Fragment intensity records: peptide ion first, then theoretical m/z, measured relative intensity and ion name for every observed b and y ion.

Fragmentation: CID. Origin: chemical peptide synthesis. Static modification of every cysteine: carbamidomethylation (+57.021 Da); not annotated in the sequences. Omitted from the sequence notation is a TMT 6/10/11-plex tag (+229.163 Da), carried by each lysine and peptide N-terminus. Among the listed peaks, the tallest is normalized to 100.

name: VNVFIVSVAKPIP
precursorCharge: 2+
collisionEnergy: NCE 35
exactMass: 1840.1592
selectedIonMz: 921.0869
mz_values: [329.239, 443.282, 542.350, 683.465, 689.418, 754.502, 758.487, 802.502, 807.013, 853.571, 863.555, 901.571, 940.603, 988.603, 1039.671, 1087.671, 1152.755, 1158.708, 1299.824, 1398.892, 1512.935, 1515.966]
intensity_values: [2.00, 4.00, 6.00, 5.00, 10.00, 8.00, 100.00, 12.00, 6.00, 3.00, 93.99, 11.00, 6.00, 4.00, 7.00, 1.00, 4.00, 7.00, 5.00, 1.00, 2.00, 3.00]
ann: ["b1", "b2", "b3", "y4", "b4", "y5", "b10²⁺", "b5", "b11²⁺", "y6", "b12²⁺", "b6", "y7", "b7", "y8", "b8", "y9", "b9", "y10", "y11", "y12", "b10"]

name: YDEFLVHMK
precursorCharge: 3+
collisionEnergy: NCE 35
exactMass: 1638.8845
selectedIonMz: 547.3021
mz_values: [322.691, 372.225, 376.276, 428.767, 502.302, 507.316, 508.260, 567.295, 632.815, 637.303, 644.375, 743.444, 784.371, 897.456, 996.524]
intensity_values: [89.01, 18.01, 60.01, 5.00, 21.00, 100.00, 33.01, 50.00, 24.00, 15.00, 54.98, 17.00, 24.00, 38.99, 54.98]
ann: ["y3²⁺", "y4²⁺", "y1", "y5²⁺", "y6²⁺", "y2", "b2", "b7²⁺", "b8²⁺", "b3", "y3", "y4", "b4", "b5", "b6"]

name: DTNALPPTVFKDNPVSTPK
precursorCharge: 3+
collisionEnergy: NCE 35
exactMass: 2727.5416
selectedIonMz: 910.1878
mz_values: [345.197, 376.276, 446.245, 473.328, 560.288, 574.376, 631.325, 661.408, 722.432, 744.409, 760.477, 795.966, 821.982, 841.462, 845.501, 857.529, 879.496, 896.024, 936.517, 938.514, 944.551, 971.572, 985.043, 993.077, 1034.578, 1039.562, 1049.619, 1078.094, 1085.138, 1086.599, 1128.617, 1138.631, 1142.159, 1177.144, 1192.683, 1285.699, 1443.857, 1590.926]
intensity_values: [3.00, 9.00, 3.00, 20.00, 8.00, 5.00, 29.00, 9.00, 5.00, 56.01, 4.00, 24.00, 9.00, 3.00, 11.00, 21.00, 41.99, 9.00, 18.01, 3.00, 6.00, 18.01, 9.00, 100.00, 5.00, 1.00, 8.00, 5.00, 6.00, 5.00, 10.00, 6.00, 2.00, 4.00, 2.00, 5.00, 2.00, 3.00]
ann: ["b1", "y1", "b2", "y2", "b3", "y3", "b4", "y4", "y9²⁺", "b5", "y5", "y10²⁺", "b11²⁺", "b6", "y11²⁺", "y6", "b12²⁺", "y12²⁺", "b13²⁺", "b7", "y13²⁺", "y7", "b14²⁺", "y14²⁺", "b15²⁺", "b8", "y15²⁺", "b16²⁺", "y16²⁺", "y8", "b17²⁺", "b9", "y17²⁺", "b18²⁺", "y18²⁺", "b10", "y9", "y10"]

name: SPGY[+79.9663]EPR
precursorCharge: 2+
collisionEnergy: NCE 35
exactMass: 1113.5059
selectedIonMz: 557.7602
mz_values: [175.119, 272.172, 317.202, 399.663, 401.214, 414.255, 471.276, 644.244, 701.265, 714.306, 798.318, 843.349, 940.401]
intensity_values: [12.00, 89.01, 33.01, 3.00, 3.00, 7.00, 4.00, 1.00, 7.00, 8.00, 52.98, 100.00, 8.00]
ann: ["y1", "y2", "b1", "y6²⁺", "y3", "b2", "b3", "y4", "y5", "b4", "y6", "b5", "b6"]

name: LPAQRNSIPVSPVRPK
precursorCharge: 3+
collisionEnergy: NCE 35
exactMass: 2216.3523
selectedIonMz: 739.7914
mz_values: [315.218, 343.254, 376.276, 398.256, 413.279, 440.307, 455.277, 456.795, 473.328, 498.793, 511.344, 554.856, 555.335, 603.861, 611.398, 629.430, 639.403, 653.396, 654.914, 696.912, 711.935, 728.498, 789.986, 794.972, 795.504, 825.551, 854.015, 873.023, 889.534, 909.547, 912.583, 921.549, 938.060, 996.579, 1011.651, 1108.704, 1109.663, 1221.788, 1305.784, 1308.820, 1392.816, 1422.863]
intensity_values: [10.00, 20.00, 8.00, 3.00, 2.00, 1.00, 4.00, 3.00, 20.00, 13.00, 4.00, 20.00, 23.00, 5.00, 3.00, 1.00, 6.00, 7.00, 5.00, 6.00, 10.00, 13.00, 3.00, 3.00, 6.00, 7.00, 2.00, 8.00, 4.00, 2.00, 9.00, 6.00, 100.00, 2.00, 3.00, 33.01, 24.00, 3.00, 2.00, 3.00, 1.00, 2.00]
ann: ["y3²⁺", "b1", "y1", "b5²⁺", "y5²⁺", "b2", "b6²⁺", "y6²⁺", "y2", "b7²⁺", "b3", "y8²⁺", "b8²⁺", "b9²⁺", "y9²⁺", "y3", "b4", "b10²⁺", "y10²⁺", "b11²⁺", "y11²⁺", "y4", "y12²⁺", "b13²⁺", "b5", "y5", "y13²⁺", "b14²⁺", "y14²⁺", "b6", "y6", "b15²⁺", "y15²⁺", "b7", "y7", "y8", "b8", "y9", "b10", "y10", "b11", "y11"]

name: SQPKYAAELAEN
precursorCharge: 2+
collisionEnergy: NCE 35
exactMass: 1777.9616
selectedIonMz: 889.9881
mz_values: [317.202, 445.261, 446.225, 567.340, 602.858, 646.304, 667.861, 723.922, 759.440, 823.961, 899.571, 1062.635, 1133.672, 1204.709, 1333.752, 1334.715, 1446.836]
intensity_values: [2.00, 7.00, 2.00, 10.00, 15.00, 1.00, 66.99, 62.99, 66.99, 100.00, 2.00, 3.00, 3.00, 3.00, 3.00, 7.00, 2.00]
ann: ["b1", "b2", "y4", "b6²⁺", "b7²⁺", "y6", "y10²⁺", "b9²⁺", "b10²⁺", "b11²⁺", "b4", "b5", "b6", "b7", "b8", "y10", "b9"]

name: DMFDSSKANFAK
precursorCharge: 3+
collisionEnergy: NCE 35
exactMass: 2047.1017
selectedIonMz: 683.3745
mz_values: [345.197, 376.276, 447.313, 476.238, 568.863, 594.381, 612.379, 623.306, 635.331, 655.895, 670.850, 708.424, 713.409, 727.871, 738.333, 779.461, 786.943, 801.405, 825.365, 836.924, 852.463, 912.397, 1136.719]
intensity_values: [8.00, 9.00, 8.00, 5.00, 5.00, 9.00, 5.00, 3.00, 12.00, 100.00, 9.00, 7.00, 8.00, 15.00, 47.00, 10.00, 12.00, 11.00, 2.00, 12.00, 23.00, 1.00, 2.00]
ann: ["b1", "y1", "y2", "b2", "y6²⁺", "y3", "y7²⁺", "b3", "b7²⁺", "y8²⁺", "b8²⁺", "y4", "y9²⁺", "b9²⁺", "b4", "y5", "y10²⁺", "b10²⁺", "b5", "b11²⁺", "y11²⁺", "b6", "y6"]

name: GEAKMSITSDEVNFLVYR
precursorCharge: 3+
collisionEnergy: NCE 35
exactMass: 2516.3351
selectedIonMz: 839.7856
mz_values: [287.192, 338.182, 416.234, 422.768, 437.251, 487.271, 488.289, 531.805, 550.335, 577.796, 588.347, 621.312, 638.870, 671.836, 682.386, 697.403, 728.378, 739.900, 771.894, 804.421, 811.446, 844.529, 853.955, 910.515, 975.570, 984.511, 1016.043, 1039.557, 1041.053, 1051.561, 1062.602, 1090.587, 1116.083, 1154.584, 1172.119, 1175.686, 1241.616, 1342.664, 1455.748, 1542.780, 1673.820]
intensity_values: [3.17, 4.76, 12.70, 12.70, 4.76, 9.52, 22.22, 55.57, 9.52, 1.59, 41.26, 1.59, 39.67, 3.17, 14.28, 12.70, 4.76, 84.13, 6.35, 100.00, 42.85, 3.17, 15.87, 63.48, 9.52, 50.78, 7.93, 50.78, 53.96, 31.74, 6.35, 26.98, 4.76, 12.70, 30.15, 3.17, 22.22, 26.98, 6.35, 7.93, 3.17]
ann: ["b1", "y2", "b2", "b4²⁺", "y3", "b3", "b5²⁺", "b6²⁺", "y4", "y9²⁺", "b7²⁺", "y10²⁺", "b8²⁺", "y11²⁺", "b9²⁺", "y5", "y12²⁺", "b10²⁺", "y13²⁺", "b11²⁺", "y6", "b4", "b12²⁺", "y7", "b5", "b14²⁺", "y15²⁺", "y8", "b15²⁺", "y16²⁺", "b6", "b16²⁺", "y17²⁺", "y9", "b17²⁺", "b7", "y10", "y11", "y12", "y13", "y14"]